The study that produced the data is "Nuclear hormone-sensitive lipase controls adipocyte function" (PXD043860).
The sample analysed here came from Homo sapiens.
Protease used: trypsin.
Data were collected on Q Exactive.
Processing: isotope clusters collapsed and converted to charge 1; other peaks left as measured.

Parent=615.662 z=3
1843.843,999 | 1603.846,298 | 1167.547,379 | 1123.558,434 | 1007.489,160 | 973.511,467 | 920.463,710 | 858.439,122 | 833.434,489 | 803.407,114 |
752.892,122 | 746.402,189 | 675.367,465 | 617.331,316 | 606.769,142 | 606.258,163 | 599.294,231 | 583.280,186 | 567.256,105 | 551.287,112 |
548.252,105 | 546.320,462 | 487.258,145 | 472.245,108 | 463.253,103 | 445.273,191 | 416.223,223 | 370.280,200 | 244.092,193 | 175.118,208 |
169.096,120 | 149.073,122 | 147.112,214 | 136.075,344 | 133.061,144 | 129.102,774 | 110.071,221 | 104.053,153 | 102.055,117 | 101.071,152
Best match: KKLPAENGSSSAETLNAK (firm, 99%)
Formula: C77H133N23O29; Calculated monoisotopic mass: 1843.9640 Da; Matched intensity: 39%; From protein: Myosin light chain kinase, smooth muscle (MYLK, Q15746); Protein positions: 989-1006; Observed mass: 1843.964 Da; Residues the ladder does not order: P4-G8, L15-A17
Ions assigned: Imm-E = 102.06; b2^2+ = 129.10; y1 = 147.11; b3 = 370.28; y4 = 445.27; b9^2+ = 463.25; y5 = 546.32; y6 = 675.37; y7 = 746.40; y8 = 833.43; y9 = 920.46; y10 = 1007.49